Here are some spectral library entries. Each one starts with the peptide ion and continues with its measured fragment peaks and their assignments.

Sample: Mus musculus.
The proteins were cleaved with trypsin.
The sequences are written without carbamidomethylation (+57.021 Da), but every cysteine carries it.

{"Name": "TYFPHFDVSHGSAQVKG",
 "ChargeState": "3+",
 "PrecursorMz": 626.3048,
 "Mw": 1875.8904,
 "mz": [101.071, 110.072, 120.081, 129.102, 130.087, 131.081, 136.076, 147.112, 159.076, 166.061, 175.119, 176.103, 187.108, 187.143, 199.180, 204.134, 207.123, 218.149, 235.119, 237.123, 258.145, 265.118, 275.170, 285.133, 287.134, 296.160, 303.203, 381.247, 382.190, 392.208, 409.244, 422.237, 456.892, 485.316, 489.245, 497.210, 533.737, 535.324, 538.271, 568.265, 582.262, 589.328, 616.305, 646.351, 647.340, 664.362, 684.835, 724.339, 733.360, 742.333, 779.392, 783.402, 807.390, 823.466, 855.416, 870.451, 878.463, 910.503, 952.493, 965.490, 969.506, 1009.489, 1084.531, 1231.603],
 "ab": [196, 331, 350, 420, 75, 43, 210, 149, 102, 105, 108, 62, 72, 42, 52, 195, 63, 64, 311, 999, 66, 467, 50, 64, 61, 163, 75, 42, 73, 56, 84, 67, 164, 75, 140, 69, 61, 54, 87, 55, 85, 51, 114, 213, 47, 52, 255, 75, 233, 58, 178, 61, 58, 55, 52, 92, 100, 120, 56, 231, 65, 67, 86, 133],
 "assignment": ["immonium Q", "immonium H", "immonium F", "", "", "", "immonium Y", "", "", "", "", "", "y2-NH3", "", "", "y2", "internal PH-CO", "", "internal PH", "a2", "", "b2", "", "internal HF", "", "", "y3", "", "", "y8++", "", "", "", "", "y14+++", "internal PHFD", "", "", "", "", "", "y6", "y12++", "y7", "", "", "y13++", "", "y14++", "", "", "y8", "", "", "", "", "", "", "", "", "y10", "", "y11", "y12"]}
How sure: secure, 99%

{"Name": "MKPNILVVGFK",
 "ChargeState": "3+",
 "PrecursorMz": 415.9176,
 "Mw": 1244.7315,
 "mz": [104.053, 110.071, 115.087, 120.081, 129.102, 130.086, 132.081, 144.081, 147.113, 159.059, 159.092, 171.149, 175.119, 177.102, 183.149, 185.164, 187.086, 199.144, 212.103, 213.160, 229.129, 245.112, 256.165, 257.653, 260.145, 270.154, 270.182, 276.170, 278.667, 290.132, 294.181, 297.191, 311.174, 312.698, 318.127, 325.186, 326.697, 328.206, 335.209, 351.203, 368.193, 373.227, 375.239, 408.260, 425.287, 436.255, 438.272, 450.271, 453.280, 454.211, 464.250, 471.238, 481.276, 497.272, 514.298, 539.300, 549.339, 556.328, 557.855, 567.295, 584.323, 662.422, 697.403, 700.378],
 "ab": [258, 36, 41, 298, 514, 171, 38, 41, 460, 108, 117, 116, 133, 85, 35, 75, 113, 99, 329, 49, 65, 99, 125, 141, 46, 85, 39, 58, 174, 468, 202, 56, 94, 50, 102, 299, 45, 33, 48, 561, 51, 41, 85, 40, 41, 44, 77, 554, 73, 112, 40, 59, 157, 53, 999, 87, 690, 62, 42, 148, 232, 161, 59, 88],
 "assignment": ["immonium M", "", "", "immonium F", "y1-H2O", "y1-NH3", "", "", "y1", "", "", "internal VV-CO", "", "", "", "internal LV-CO", "", "internal VV", "internal PN", "internal LV", "", "", "internal VVG", "", "b2", "", "", "y2-H2O", "", "", "y2", "", "", "", "", "internal PNI", "", "", "", "y3", "", "", "", "", "", "", "internal PNIL", "y4", "internal KPNI", "b4-NH3", "", "b4", "", "", "", "", "y5", "a5", "y10++", "b5-NH3", "b5", "y6", "b6", ""]}
How sure: secure, 99%

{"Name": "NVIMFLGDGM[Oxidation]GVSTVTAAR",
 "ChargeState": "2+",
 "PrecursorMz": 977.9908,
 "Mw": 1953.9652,
 "mz": [110.072, 120.081, 126.055, 129.102, 136.076, 138.055, 168.065, 169.097, 175.119, 186.124, 204.087, 213.160, 214.118, 217.137, 233.164, 245.132, 246.155, 251.120, 261.159, 279.117, 282.181, 299.208, 317.194, 327.202, 345.160, 385.172, 392.199, 393.157, 418.241, 429.250, 441.214, 456.207, 458.243, 474.271, 492.225, 517.308, 555.277, 560.295, 577.318, 588.284, 605.308, 618.369, 673.369, 675.839, 705.389, 718.399, 804.454, 861.480, 944.511, 1001.540, 1008.507, 1056.473, 1057.459, 1065.532, 1116.564, 1173.582, 1180.557, 1237.584, 1286.672, 1350.670, 1433.741, 1497.732, 1564.774, 1628.777],
 "ab": [43, 80, 66, 105, 62, 119, 56, 51, 193, 609, 115, 47, 999, 75, 61, 178, 98, 76, 61, 97, 51, 51, 116, 963, 42, 103, 165, 48, 265, 52, 44, 135, 329, 65, 111, 111, 60, 84, 72, 123, 158, 101, 45, 69, 351, 44, 55, 312, 63, 321, 51, 53, 49, 272, 161, 693, 126, 660, 304, 241, 210, 186, 162, 116],
 "assignment": ["", "immonium F", "", "", "", "", "", "", "y1", "a2", "", "internal VI", "b2", "internal IM-CO", "internal FL-CO", "internal IM", "y2", "internal MF-CO", "internal FL", "internal MF", "", "a3", "y3", "b3", "", "", "internal IMF", "", "y4", "", "b4-NH3", "", "b4", "", "", "y5", "", "", "a5", "b5-NH3", "b5", "", "", "y14++", "y7", "b6", "y8", "y9", "y10-CH4SO", "y11-CH4SO", "y10", "", "", "y11", "y12-CH4SO", "y13-CH4SO", "y12", "y13", "y14-CH4SO", "y14", "y15-CH4SO", "y15", "y16-CH4SO", "y16"]}
How sure: secure, 99%

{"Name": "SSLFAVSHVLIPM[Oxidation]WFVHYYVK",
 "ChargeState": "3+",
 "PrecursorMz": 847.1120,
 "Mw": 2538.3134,
 "mz": [101.071, 110.072, 112.076, 120.081, 129.102, 130.065, 130.087, 136.076, 147.113, 153.102, 159.092, 175.072, 175.119, 181.097, 187.144, 199.180, 215.139, 225.099, 227.176, 245.096, 246.181, 270.145, 288.155, 324.165, 409.245, 431.174, 437.251, 494.272, 536.324, 550.335, 563.263, 572.311, 607.355, 641.344, 661.343, 693.340, 709.368, 720.436, 750.368, 754.431, 801.420, 802.401, 808.434, 811.404, 814.373, 829.419, 867.512, 896.437, 928.491, 955.498, 977.441, 1009.516, 1041.573, 1076.496, 1107.581, 1108.609, 1140.502, 1141.582, 1154.659, 1175.568, 1239.569, 1264.681, 1321.673, 1385.674],
 "ab": [132, 358, 129, 566, 424, 139, 292, 377, 440, 123, 519, 200, 217, 143, 468, 243, 416, 174, 224, 536, 208, 697, 249, 382, 257, 131, 260, 170, 164, 196, 126, 295, 209, 194, 292, 627, 412, 133, 144, 224, 134, 187, 330, 185, 141, 367, 229, 125, 737, 411, 139, 203, 999, 125, 188, 209, 160, 533, 660, 132, 154, 155, 575, 625],
 "assignment": ["", "immonium H", "", "immonium F", "y1-H2O", "", "y1-NH3", "immonium Y", "y1", "", "immonium W", "b2", "", "", "", "internal LI-CO", "", "internal SH", "internal LI", "internal PM[Oxidation]", "y2", "b3-H2O", "b3", "internal VSH", "y3", "internal PM[Oxidation]W", "internal SHVL", "", "", "", "internal VHYY", "y4", "", "", "y10-CH4SO++", "y10++", "y5", "", "", "", "a8", "", "y6", "b8-H2O", "internal PM[Oxidation]WFVH", "b8", "", "", "b9", "y7", "", "", "b10", "", "", "", "", "y8", "b11", "", "", "", "y10-CH4SO", "y10"]}
How sure: secure, 99%